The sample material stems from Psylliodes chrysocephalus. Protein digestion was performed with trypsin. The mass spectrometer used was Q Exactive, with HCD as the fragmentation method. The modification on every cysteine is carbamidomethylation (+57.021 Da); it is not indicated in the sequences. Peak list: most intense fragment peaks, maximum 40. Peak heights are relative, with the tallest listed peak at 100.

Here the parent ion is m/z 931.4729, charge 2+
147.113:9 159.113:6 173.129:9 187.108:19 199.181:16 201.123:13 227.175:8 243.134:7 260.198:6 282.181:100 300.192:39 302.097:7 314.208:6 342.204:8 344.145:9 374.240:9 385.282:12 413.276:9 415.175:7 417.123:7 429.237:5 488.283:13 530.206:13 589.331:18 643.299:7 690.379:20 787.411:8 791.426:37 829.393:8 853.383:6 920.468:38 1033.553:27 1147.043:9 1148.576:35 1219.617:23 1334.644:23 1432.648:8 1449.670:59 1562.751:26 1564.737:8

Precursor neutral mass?
With 1.00728 as the proton mass, (m/z − 1.00728) × 2 = 1860.931 Da.

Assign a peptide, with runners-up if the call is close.
VSIIDDADLETTTNNLK
Conf.: 99%
Also possible: n/a

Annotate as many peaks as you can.
y1 (147.113); y2 (260.198); y3 (374.240); y4 (488.283); y5 (589.331); y6 (690.379); y7 (791.426); y8 (920.468); y9 (1033.553); y10 (1148.576); y11 (1219.617); y12 (1334.644); y13 (1449.670); y14 (1562.751); b2 (187.108); b3 (300.192); b4 (413.276); b8 (829.393); y13-NH3 (1432.648); b3-H2O (282.181); a2 (159.113); a4 (385.282); int(SI-CO) (173.129); int(II-CO) (199.181); int(SI) (201.123); int(II) (227.175); int(LE) (243.134); int(DDA) (302.097); int(SII) (314.208); int(IID) (342.204); int(IDD) (344.145); int(DDAD) (417.123); int(SIID) (429.237)

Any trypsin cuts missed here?
None.